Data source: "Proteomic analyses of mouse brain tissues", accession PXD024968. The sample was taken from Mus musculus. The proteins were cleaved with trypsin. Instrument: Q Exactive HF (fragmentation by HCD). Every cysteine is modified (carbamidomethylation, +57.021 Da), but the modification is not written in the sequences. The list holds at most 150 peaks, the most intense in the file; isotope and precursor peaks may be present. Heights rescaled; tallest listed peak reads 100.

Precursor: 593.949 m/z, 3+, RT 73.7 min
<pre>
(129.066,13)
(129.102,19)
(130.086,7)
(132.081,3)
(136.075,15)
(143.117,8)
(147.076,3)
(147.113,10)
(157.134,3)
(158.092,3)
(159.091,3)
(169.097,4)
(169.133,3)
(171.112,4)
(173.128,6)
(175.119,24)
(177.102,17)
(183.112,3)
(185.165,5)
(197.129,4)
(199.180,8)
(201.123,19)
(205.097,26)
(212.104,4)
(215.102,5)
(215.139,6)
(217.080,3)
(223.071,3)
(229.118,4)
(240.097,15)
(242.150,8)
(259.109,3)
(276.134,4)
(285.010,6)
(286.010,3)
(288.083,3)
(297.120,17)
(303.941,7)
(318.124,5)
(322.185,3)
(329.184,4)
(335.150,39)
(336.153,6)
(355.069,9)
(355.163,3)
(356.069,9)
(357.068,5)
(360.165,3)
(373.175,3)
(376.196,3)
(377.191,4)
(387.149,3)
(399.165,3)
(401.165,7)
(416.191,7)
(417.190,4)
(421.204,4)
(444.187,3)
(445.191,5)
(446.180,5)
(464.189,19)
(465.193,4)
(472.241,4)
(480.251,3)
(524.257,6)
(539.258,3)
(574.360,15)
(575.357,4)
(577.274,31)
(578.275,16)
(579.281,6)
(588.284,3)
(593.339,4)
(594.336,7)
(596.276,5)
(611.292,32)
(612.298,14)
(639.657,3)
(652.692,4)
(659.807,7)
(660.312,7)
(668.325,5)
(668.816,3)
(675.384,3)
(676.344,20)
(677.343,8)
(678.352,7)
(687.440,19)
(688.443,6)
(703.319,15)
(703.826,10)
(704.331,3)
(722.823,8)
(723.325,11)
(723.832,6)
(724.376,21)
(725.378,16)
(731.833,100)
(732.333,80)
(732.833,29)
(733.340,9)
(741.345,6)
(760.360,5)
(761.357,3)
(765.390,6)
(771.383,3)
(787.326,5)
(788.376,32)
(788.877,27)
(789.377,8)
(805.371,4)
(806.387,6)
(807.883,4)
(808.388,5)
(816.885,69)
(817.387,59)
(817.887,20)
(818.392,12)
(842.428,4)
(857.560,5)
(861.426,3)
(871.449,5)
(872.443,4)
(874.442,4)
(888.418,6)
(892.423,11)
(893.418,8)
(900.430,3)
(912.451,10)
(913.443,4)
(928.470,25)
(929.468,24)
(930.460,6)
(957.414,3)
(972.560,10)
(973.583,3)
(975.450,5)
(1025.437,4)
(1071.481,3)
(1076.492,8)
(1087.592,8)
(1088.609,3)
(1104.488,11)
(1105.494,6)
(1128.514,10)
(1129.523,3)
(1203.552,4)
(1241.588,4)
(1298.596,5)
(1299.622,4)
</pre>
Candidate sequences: none found